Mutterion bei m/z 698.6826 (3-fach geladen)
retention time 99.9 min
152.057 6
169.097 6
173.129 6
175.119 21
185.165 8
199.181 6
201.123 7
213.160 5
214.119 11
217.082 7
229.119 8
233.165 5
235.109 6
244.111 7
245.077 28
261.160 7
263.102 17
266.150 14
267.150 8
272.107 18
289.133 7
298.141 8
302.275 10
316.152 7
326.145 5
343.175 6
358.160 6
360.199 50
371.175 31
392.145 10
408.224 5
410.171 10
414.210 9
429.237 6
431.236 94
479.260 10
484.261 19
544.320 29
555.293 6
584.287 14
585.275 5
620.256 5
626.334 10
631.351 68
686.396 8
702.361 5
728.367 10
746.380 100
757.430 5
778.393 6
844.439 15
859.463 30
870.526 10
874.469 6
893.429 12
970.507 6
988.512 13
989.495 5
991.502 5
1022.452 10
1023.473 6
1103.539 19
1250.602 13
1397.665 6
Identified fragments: 175.119 y1 +R, 360.199 y3 +GQ, 431.236 y4 +A, 544.320 y5 +I, 631.351 y6 +S, 746.380 y7 +D, 859.463 y8 +L, 988.512 y9 +E, 1103.539 y10 +D, 1250.602 y11 +F, 1397.665 y12 +F, 214.119 b3 +AAA, 584.287 b6 +PC[Propionamide]V, 844.439 b8 +LF, 991.502 b9 +F, 343.175 y3-NH3, 414.210 y4-NH3, 728.367 y7-H2O, 169.097 internal AP, 173.129 internal SI-CO, 185.165 internal VL-CO, 201.123 internal SI, 213.160 internal VL, 217.082 internal DE-CO, 229.119 internal LD, 233.165 internal LF-CO, 235.109 internal FD-CO, 244.111 internal PC[Propionamide]-CO, 245.077 internal DE, 261.160 internal LF, 263.102 internal FD, 272.107 internal PC[Propionamide], 298.141 internal LDS-H2O, 316.152 internal LDS, 358.160 internal DEL, 371.175 internal PC[Propionamide]V, 392.145 internal FDE, 410.171 internal FFD, 429.237 internal LDSI, 484.261 internal PC[Propionamide]VL, 778.393 internal PC[Propionamide]VLFF
Putative peptide: AAAPC[Propionamide]VLFFDELDSIAGQR
Posterior probability: 0.70
Also possible: none
Measured neutral mass: 2093.026 Da

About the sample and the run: The sample is from Ectocarpus siliculosus. Conditions of this sample: strain: Ec32; material: histones from isolated nuclei; extract: acid-extracted histones, SDS-PAGE gel band, protease digest. Protease for the digest: trypsin. The measurements used Q Exactive HF-X as the mass spectrometer and HCD for fragmentation.